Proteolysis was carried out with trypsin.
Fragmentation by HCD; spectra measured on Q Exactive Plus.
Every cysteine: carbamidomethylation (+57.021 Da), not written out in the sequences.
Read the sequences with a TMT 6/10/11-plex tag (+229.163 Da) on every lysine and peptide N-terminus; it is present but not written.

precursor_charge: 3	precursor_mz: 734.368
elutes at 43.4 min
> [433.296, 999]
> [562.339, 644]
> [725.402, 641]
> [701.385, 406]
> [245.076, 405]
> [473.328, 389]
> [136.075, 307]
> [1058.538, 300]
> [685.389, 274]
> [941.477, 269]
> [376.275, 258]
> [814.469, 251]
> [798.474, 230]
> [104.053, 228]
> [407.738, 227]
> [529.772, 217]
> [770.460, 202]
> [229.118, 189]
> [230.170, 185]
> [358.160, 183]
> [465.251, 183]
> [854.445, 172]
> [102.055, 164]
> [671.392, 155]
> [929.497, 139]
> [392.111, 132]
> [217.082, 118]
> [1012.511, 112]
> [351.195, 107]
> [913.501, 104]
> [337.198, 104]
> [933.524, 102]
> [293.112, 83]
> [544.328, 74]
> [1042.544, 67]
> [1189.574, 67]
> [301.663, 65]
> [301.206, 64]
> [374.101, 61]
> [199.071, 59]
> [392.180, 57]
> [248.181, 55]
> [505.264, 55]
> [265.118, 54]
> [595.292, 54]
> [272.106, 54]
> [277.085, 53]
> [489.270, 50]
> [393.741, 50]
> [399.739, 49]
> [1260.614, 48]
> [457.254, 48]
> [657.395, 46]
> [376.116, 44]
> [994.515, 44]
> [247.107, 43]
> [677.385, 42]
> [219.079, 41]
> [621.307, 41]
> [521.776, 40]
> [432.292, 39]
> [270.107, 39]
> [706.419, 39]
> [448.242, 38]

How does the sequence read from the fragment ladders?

Precursor at m/z 734.368 and 3+, hence neutral mass 2200.082 Da.

The y-ion series, read from the C-terminus, with a start of 19.018 (water plus a proton):
y1 376.275: +357.257 = K(+229.16)
y2 433.296: +57.021 = G
y3 562.339: +129.043 = E
y4 725.402: +163.063 = Y
y5 854.445: +129.043 = E
y6 941.477: +87.032 = S
y7 1012.511: +71.034 = A
Final y -> MH+: 1188.58 = a gap, not read here

From a start of one proton (1.007), the b ions read from the N-terminal end:
b1 301.206: +300.199 = A with the terminal +229.16
b2 448.242: +147.036 = M(+15.99)
b3 505.264: +57.022 = G
b5 701.385: +196.121 = maybe P + V; order not shown
b6 814.469: +113.084 = L/I
b7 929.497: +115.028 = D
b8 1058.538: +129.041 = E
b9 1189.574: +131.036 = M
b10 1260.614: +71.040 = A

So far the sequence reads AM[+15.9949]G(196.121 Da)LDEMASEYEGK, with masses in place of the unread parts. Read L as L or I.

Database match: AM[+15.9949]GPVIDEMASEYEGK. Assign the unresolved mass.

196.121 = PV (calculated 196.121)
Total: 2200.080 Da calculated, 2200.082 Da from the precursor.

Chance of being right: 99%
Peak annotations:
102.055: immonium E
104.053: immonium M
136.075: immonium Y
199.071: int SE-H2O
217.082: int SE
229.118: int ID
230.170: intact tag
245.076: int DE
265.118: int EY-CO
293.112: int EY
301.206: b1
358.160: int IDE
376.116: int DEM
376.275: y1
433.296: y2
448.242: b2
505.264: b3
544.328: y3-H2O
562.339: y3
701.385: b5
725.402: y4
814.469: b6
854.445: y5
929.497: b7
941.477: y6
1012.511: y7
1058.538: b8
1189.574: b9
1260.614: b10